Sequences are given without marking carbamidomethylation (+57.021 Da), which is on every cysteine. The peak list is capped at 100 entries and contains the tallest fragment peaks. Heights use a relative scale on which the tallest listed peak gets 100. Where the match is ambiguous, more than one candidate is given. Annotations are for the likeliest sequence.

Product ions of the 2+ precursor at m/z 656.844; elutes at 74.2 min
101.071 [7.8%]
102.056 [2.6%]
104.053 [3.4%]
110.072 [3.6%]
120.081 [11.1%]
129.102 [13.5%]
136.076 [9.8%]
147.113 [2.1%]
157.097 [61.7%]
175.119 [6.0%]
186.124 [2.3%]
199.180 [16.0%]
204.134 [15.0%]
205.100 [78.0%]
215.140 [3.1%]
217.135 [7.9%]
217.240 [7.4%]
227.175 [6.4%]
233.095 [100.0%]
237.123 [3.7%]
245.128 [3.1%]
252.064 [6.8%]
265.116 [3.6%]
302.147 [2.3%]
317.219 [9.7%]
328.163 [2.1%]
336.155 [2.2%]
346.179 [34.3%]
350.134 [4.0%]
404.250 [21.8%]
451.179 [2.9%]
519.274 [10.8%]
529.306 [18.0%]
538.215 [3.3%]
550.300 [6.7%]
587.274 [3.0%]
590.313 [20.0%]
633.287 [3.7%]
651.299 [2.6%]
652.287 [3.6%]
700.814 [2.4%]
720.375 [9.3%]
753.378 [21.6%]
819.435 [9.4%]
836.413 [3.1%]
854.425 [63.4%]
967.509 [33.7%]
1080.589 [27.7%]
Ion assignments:
mz,ion
147.113,y1 +K
204.134,y2 +G
317.219,y3 +L
404.250,y4 +S
519.274,y5 +D
590.313,y6 +A
753.378,y7 +Y
854.425,y8 +T
967.509,y9 +I
1080.589,y10 +L
233.095,b2 +TM
346.179,b3 +L
129.102,y1-H2O
186.124,y2-H2O
836.413,y8-H2O
205.100,a2
199.180,internal-LI-CO
215.140,internal-IT
227.175,internal-LI
237.123,internal-TY-CO
265.116,internal-TY
336.155,internal-TYA
350.134,internal-YAD
451.179,internal-TYAD
104.053,Imm-M
136.076,Imm-Y
Likeliest peptide: TMLITYADSLGK 0.99
Mods: none
Elemental formula: C58H97N13O19S
Monoisotopic mass: 1311.6744 Da
Matched intensity: 74%
Bond coverage: 10 of 11
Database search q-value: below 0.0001
Species: Streptococcus mutans
Order taken from the database: T1-M2

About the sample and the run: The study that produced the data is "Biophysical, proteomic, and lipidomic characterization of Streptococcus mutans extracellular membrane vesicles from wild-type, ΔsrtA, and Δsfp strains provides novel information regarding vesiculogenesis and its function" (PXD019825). The specimen is from Streptococcus mutans serotype C. Sample details: material: cytoplasmic membrane; medium: Terleckyj defined medium; genotype: sfp deletion. The peptides result from digestion with trypsin. Acquired on Q Exactive HF.